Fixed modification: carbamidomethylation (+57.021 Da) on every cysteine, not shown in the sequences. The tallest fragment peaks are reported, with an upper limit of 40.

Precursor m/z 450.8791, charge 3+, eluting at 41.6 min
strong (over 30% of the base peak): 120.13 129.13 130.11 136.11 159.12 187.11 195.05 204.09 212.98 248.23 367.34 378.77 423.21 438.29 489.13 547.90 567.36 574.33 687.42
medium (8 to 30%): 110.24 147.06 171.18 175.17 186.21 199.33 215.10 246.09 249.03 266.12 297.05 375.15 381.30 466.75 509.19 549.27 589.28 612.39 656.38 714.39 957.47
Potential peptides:
* GAGAHGWFEAYGK (99%)
Modified residues: none
Monoisotopic mass: 1349.6153 Da
Error: +0.1 ppm
Backbone bonds with an ion: 9 of 12
Organism: Methylorubrum extorquens
Labelled peaks:
204.09	y(2)
129.13	b(2)
567.36	y(5)
438.29	y(4)
136.11	imm(Y)
547.90	y(9)++
574.33	b(11)++
367.34	y(3)
159.12	imm(W)
120.13	imm(F)
714.39	y(6)
186.21	b(3) or y(2)-H2O
147.06	y(1)
549.27	y(5)-H2O
110.24	imm(H)
957.47	y(8)

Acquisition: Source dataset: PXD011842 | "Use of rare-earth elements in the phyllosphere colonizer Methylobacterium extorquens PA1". The sample analysed here came from Methylorubrum extorquens PA1. Conditions of this sample: strain: PA1; material: bacterial cells. Protease for the digest: trypsin. Recorded with HCD fragmentation (instrument: Orbitrap Fusion). MS2 resolution: low (0.5 m/z tolerance).